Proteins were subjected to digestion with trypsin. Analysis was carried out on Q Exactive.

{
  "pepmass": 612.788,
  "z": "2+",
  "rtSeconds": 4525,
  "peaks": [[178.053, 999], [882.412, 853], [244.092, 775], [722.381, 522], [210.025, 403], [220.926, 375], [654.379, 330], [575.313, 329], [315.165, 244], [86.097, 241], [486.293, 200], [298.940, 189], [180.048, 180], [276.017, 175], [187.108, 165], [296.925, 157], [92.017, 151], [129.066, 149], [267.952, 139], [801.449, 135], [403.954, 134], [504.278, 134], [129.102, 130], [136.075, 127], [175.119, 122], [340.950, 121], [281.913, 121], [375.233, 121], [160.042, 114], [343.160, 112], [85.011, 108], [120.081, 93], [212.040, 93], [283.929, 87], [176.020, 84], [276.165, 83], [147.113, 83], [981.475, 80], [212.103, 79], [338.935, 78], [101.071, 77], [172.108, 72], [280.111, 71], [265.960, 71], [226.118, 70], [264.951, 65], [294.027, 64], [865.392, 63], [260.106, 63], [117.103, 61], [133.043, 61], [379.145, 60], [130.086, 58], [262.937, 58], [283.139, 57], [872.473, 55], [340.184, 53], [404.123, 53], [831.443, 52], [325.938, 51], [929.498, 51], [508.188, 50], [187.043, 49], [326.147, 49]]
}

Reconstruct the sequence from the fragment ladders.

At charge 2+, a precursor m/z of 612.788 gives a neutral mass of 1223.561 Da.

In the y series, reading runs from the C-terminus and begins at water plus a proton (19.018):
y1 175.119: +156.101 = R
y2 276.165: +101.046 = T
y3 375.233: +99.068 = V
y4 504.278: +129.045 = E
y5 575.313: +71.035 = A
y6 722.381: +147.068 = F
y7 882.412: +160.031 = C(+57.02)
y8 981.475: +99.063 = V
Subtracting the last y ion from MH+: 243.09 = possibly D + Q, or E + N, or G + W

Beginning at a proton (1.007), read the b ions from the N-terminus:
b ion 129.066: +128.059 = possibly Q, or A + G
b ion 244.092: +115.026 = D
b ion 343.160: +99.068 = V

These singly charged ions give only part of the sequence: [128.059 Da]DVC[Carbamidomethyl]FAEVTR.

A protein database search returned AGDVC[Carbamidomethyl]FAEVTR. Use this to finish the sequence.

- AG: calculated 128.059, observed 128.059
Total: 1223.560 Da calculated, 1223.561 Da from the precursor.

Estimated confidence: 99%
Explained peaks:
882.41	y(7)
244.09	b(3)
722.38	y(6)
575.31	y(5)
315.17	a(4)
129.07	b(2)
504.28	y(4)
175.12	y(1)
375.23	y(3)
343.16	b(4)
120.08	imm F
276.17	y(2)
981.48	y(8)
101.07	a(2)
865.39	y(7)-17
133.04	imm C(cam)
379.15	int(C[Carbamidomethyl]FA)
508.19	int(C[Carbamidomethyl]FAE)